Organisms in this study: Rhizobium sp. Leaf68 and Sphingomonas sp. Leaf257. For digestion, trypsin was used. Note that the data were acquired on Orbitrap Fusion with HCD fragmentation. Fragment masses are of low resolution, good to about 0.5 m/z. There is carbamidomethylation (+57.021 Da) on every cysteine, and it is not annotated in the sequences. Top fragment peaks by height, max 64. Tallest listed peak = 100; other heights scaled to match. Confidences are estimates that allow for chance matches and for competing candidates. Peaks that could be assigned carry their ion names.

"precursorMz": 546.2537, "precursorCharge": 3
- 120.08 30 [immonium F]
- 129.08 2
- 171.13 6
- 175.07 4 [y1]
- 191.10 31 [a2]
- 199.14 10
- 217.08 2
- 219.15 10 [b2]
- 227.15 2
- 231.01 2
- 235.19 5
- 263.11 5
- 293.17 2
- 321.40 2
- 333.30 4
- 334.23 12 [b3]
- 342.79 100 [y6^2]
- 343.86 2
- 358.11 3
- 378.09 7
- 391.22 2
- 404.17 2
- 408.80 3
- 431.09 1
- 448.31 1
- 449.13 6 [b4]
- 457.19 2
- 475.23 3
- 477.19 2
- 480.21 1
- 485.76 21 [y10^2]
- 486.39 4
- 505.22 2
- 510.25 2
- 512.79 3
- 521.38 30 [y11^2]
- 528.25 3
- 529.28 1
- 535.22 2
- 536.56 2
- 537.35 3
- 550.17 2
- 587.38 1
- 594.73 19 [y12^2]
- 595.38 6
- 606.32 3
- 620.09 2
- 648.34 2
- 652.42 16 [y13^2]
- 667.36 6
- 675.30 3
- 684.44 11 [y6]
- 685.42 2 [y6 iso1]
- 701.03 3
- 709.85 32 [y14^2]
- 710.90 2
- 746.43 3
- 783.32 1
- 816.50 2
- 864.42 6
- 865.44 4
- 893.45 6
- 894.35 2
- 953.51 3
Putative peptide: AFDDFAGGGDPAANRR [high]
Modified residues: none
Monoisotopic mass: 1635.7390 Da
Precursor mass error: +0.2 ppm
Bond coverage: 7 of 15
Observed mass: 1635.739 Da